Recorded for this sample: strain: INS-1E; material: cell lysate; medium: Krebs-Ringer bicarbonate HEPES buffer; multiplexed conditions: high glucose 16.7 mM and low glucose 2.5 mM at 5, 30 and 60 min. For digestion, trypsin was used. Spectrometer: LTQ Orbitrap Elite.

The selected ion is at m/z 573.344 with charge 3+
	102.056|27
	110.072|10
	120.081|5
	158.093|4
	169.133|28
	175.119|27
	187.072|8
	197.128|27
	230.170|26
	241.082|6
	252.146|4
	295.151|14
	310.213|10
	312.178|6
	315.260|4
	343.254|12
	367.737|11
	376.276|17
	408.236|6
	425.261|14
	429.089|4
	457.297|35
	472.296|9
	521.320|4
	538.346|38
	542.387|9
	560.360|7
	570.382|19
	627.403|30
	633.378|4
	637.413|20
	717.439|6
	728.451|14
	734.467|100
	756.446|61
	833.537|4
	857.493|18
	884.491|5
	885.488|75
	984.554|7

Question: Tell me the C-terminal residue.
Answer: R, arginine.

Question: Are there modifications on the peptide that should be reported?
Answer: Yes, it carries a TMT 6/10/11-plex tag on the N-terminus.

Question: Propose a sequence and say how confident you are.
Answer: (tmt)-LNLGEEVPVIIHR
Confidence: firm, 99%

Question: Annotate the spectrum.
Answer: 175.119 y(1)+, 312.178 y(2)+, 425.261 y(3)+, 538.346 y(4)+, 637.413 y(5)+, 734.467 y(6)+, 367.737 y(6)++, 833.537 y(7)+, 343.254 b(1)+, 457.297 b(2)+, 570.382 b(3)+, 627.403 b(4)+, 756.446 b(5)+, 885.488 b(6)+, 984.554 b(7)+, 158.093 y(1)-NH3+, 295.151 y(2)-NH3+, 408.236 y(3)-NH3+, 521.320 y(4)-NH3+, 717.439 y(6)-NH3+, 315.260 a(1)+, 542.387 a(3)+, 728.451 a(5)+, 857.493 a(6)+, 169.133 int. VP-CO, 187.072 int. GE, 197.128 int. VP, 310.213 int. PVI, 560.360 int. PVIIH, 102.056 imm E, 110.072 imm H, 230.170 whole tag

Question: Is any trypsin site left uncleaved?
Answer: None.

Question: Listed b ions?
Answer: b1, b2, b3, b4, b5, b6 and b7.

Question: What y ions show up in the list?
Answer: y1, y2, y3, y4, y5, y6 and y7.